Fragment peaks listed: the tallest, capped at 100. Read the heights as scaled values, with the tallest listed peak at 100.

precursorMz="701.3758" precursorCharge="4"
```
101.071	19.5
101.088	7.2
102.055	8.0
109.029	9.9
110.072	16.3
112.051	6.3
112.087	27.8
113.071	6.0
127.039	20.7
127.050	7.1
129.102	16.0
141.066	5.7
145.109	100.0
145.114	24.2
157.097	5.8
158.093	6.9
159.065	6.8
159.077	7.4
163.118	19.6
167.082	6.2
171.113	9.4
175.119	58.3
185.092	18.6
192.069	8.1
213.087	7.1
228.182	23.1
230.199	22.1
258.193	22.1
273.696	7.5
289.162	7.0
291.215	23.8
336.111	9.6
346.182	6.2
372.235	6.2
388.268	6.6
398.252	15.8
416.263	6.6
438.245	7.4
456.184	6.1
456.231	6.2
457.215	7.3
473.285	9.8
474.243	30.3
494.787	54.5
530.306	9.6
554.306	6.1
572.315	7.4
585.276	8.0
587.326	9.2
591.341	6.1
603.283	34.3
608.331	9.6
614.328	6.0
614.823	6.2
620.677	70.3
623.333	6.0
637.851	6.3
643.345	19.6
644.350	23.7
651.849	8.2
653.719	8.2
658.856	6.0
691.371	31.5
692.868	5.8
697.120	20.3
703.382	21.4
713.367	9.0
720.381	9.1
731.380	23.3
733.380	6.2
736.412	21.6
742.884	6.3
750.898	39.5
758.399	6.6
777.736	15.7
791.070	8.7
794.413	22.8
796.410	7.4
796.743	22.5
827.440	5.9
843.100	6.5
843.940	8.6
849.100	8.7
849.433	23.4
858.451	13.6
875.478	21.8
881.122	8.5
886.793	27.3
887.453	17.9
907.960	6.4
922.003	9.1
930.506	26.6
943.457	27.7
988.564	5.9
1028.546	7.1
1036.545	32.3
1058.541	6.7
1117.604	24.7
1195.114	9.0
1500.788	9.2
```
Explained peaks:
175.119,y1
289.162,y2
346.182,y3
474.243,y4
603.283,y5
875.478,y6
438.245,y6 2+
988.564,y7
494.787,y7 2+
1117.604,y8
623.333,y9 2+
658.856,y10 2+
1500.788,y12
750.898,y12 2+
794.413,y13 2+
930.506,y14 2+
620.677,y14 3+
1036.545,y16 2+
691.371,y16 3+
720.381,y17 3+
758.399,y19 3+
796.410,y21 3+
849.100,y23 3+
258.193,b1
416.263,b3
473.285,b4
530.306,b5
587.326,b6
644.350,b7
731.380,b8
943.457,b10
608.331,b11 2+
651.849,b12 2+
907.960,b17 2+
158.093,y1-NH3
456.231,y4-H2O
457.215,y4-NH3
585.276,y5-H2O
858.451,y6-NH3
614.328,y9-H2O 2+
614.823,y9-NH3 2+
922.003,y14-NH3 2+
398.252,b3-H2O
713.367,b8-H2O
230.199,a1
388.268,a3
703.382,a8
697.120,prec-NH3 4+
141.066,int(GT-H2O)
157.097,int(SP-CO)
159.077,int(GT)
167.082,int(SP-H2O)
185.092,int(SP)
213.087,int(PD)
572.315,int(SPDK[iTRAQ4plex])
101.071,immonium Q
102.055,immonium E
112.087,immonium R-NH3
145.109,cleaved tag
849.433,y23 3+ M+1
Interpretation: [iTRAQ4plex]-LGTGGGGSPDK[iTRAQ4plex]SPSAQELK[iTRAQ4plex]EQGNR
Confidence: almost certain
Chemical formula: C108[13C]9H196N35[15N]3O41 | Calculated mass: 2801.4633 Da | Precursor error: +3.8 ppm | Intensity explained: 70% | Protein match: E3 ubiquitin-protein ligase CHIP (Stub1, Q9WUD1) | Protein positions: 13-36 | Residues whose order the peaks leave open: G2-T3, P9-D10, P13-S14

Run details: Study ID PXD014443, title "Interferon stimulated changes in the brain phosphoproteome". Sampled organism(s): Mus musculus. The sample was digested using trypsin. MS used: Q Exactive.